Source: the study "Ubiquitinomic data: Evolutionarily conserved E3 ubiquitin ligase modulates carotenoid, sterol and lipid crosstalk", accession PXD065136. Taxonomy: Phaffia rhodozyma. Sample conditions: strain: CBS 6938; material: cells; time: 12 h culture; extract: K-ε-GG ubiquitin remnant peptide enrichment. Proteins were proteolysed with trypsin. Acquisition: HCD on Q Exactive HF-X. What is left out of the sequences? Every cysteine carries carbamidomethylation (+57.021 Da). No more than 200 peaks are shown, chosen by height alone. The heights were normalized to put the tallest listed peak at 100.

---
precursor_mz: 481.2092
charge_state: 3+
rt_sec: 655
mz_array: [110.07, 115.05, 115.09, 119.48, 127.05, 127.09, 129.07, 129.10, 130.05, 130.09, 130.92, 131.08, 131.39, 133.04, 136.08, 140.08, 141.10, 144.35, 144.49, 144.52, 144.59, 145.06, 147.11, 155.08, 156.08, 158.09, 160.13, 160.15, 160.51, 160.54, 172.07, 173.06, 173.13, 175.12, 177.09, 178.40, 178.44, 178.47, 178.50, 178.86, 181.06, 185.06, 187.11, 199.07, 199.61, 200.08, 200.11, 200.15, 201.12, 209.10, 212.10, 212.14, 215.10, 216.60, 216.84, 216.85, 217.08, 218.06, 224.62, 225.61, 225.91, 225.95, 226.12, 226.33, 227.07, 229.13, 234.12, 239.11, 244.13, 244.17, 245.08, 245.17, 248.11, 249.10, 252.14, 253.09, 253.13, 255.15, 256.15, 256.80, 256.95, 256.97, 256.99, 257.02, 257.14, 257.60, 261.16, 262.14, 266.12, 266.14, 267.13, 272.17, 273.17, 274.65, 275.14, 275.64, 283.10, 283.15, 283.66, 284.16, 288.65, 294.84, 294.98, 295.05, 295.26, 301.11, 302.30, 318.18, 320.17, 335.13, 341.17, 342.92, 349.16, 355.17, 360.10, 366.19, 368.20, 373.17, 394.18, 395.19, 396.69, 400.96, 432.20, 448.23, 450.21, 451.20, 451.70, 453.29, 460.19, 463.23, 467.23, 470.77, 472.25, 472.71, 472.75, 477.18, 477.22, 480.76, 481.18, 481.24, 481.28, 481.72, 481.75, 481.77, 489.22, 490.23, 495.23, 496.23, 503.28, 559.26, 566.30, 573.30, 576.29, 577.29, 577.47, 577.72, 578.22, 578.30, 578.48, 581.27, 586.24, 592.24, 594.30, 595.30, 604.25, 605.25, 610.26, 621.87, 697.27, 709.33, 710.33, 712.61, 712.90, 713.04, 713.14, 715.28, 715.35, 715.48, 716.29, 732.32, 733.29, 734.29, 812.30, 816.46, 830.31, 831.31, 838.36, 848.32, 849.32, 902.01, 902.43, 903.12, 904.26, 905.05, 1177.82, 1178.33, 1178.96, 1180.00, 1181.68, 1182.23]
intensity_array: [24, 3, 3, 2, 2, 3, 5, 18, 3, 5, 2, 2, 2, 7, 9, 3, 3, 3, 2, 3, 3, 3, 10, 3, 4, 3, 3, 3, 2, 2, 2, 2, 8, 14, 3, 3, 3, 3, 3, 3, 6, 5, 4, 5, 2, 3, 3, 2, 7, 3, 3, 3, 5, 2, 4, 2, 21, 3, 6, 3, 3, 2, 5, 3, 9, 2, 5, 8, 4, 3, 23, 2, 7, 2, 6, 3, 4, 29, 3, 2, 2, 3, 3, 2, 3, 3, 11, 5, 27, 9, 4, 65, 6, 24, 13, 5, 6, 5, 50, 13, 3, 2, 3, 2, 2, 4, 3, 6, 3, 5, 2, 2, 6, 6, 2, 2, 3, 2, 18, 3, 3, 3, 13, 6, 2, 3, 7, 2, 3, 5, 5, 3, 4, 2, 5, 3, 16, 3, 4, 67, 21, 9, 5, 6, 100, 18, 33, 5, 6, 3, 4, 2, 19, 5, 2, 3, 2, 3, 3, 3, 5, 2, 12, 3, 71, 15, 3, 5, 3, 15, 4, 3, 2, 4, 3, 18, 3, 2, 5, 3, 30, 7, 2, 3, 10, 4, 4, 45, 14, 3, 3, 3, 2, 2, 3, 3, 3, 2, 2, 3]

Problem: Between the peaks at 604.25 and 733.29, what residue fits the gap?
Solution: The step is 129.04; glutamate (E) has residue mass 129.04 and matches it.

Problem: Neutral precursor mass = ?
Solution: That works out to 1440.606 Da: (m/z − 1.00728) × 3.

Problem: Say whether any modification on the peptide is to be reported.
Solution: No reportable modification.

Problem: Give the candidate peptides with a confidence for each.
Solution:
* GAHQTVDEDGCPR, 0.99

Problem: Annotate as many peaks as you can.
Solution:
489.22: y4
604.25: y5
272.17: y2
848.32: y7
495.23: b5
733.29: y6
255.15: y2-NH3
266.12: b3
110.07: H immonium
245.08: int(DE)
217.08: int(DE-CO)
576.29: b6-H2O
490.23: y4+i
715.28: y6-H2O
394.18: b4
477.22: b5-H2O
709.33: b7
605.25: y5+i
175.12: y1
849.32: y7+i
432.20: y3
594.30: b6
830.31: y7-H2O
227.07: int(DE-H2O)
173.13: int(TV-CO)
239.11: b5-H2O(2+)
248.11: b3-H2O
201.12: int(TV)
734.29: y6+i
133.04: C(cam) immonium
273.17: y2+i
355.17: b7(2+)
586.24: y5-H2O
716.29: y6-H2O+i
577.29: b6-H2O+i
496.23: b5+i
467.23: a5
129.07: b2
215.10: int(VD)
710.33: b7+i
187.11: int(VD-CO)
831.31: y7-H2O+i
267.13: b3+i
566.30: a6
838.36: b8
595.30: b6+i
145.06: int(DG-CO)
288.65: b6-H2O(2+)
256.15: y2-NH3+i
218.06: int(GC)
209.10: int(AH)
395.19: b4+i
158.09: y1-NH3
216.60: y3(2+)
366.19: a4
173.06: int(DG)
360.10: int(DED)

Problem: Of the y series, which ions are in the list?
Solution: y1, y2, y3, y4, y5, y6 and y7.